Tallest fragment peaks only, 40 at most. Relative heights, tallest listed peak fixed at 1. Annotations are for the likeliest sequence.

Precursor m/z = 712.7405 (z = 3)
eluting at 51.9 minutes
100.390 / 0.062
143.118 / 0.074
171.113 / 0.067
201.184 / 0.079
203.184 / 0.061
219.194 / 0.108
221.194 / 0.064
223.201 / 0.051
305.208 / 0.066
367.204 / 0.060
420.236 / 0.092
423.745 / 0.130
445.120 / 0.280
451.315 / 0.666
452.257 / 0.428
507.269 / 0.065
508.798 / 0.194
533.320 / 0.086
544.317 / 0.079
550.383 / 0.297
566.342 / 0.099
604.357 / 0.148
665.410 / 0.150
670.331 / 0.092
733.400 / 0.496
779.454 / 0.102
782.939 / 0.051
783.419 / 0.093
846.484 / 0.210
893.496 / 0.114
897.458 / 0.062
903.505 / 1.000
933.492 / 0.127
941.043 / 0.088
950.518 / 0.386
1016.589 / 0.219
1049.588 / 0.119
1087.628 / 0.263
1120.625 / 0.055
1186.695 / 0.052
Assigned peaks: internal IG-CO = 143.118; internal IG = 171.113; cleaved tag = 305.208; b1 = 420.236; y1 = 451.315; b2 = 533.320; y2 = 550.383; b3 = 604.357; y3 = 665.410; b4 = 733.400; y4 = 779.454; b5 = 846.484; y5 = 893.496; b6 = 903.505; y6-NH3 = 933.492; y6 = 950.518; b7 = 1016.589; y7 = 1049.588; b8 = 1087.628; y8 = 1120.625; b9 = 1186.695
Call: [+304.2054]-DLAEIGIAVGNNDVK[+304.2054]
How sure: 99%
Intensity explained: 69%
Backbone bonds with an ion: 14 of 14
Measured neutral mass: 2135.200 Da
Order not shown by the fragments: none

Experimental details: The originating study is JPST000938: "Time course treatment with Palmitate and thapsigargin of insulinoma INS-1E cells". Organism: Rattus rattus. Experimental condition: material: INS-1E insulinoma cells; strain: INS-1E. Protease: trypsin. The instrument in this experiment was LTQ Orbitrap Velos; ions were fragmented by HCD.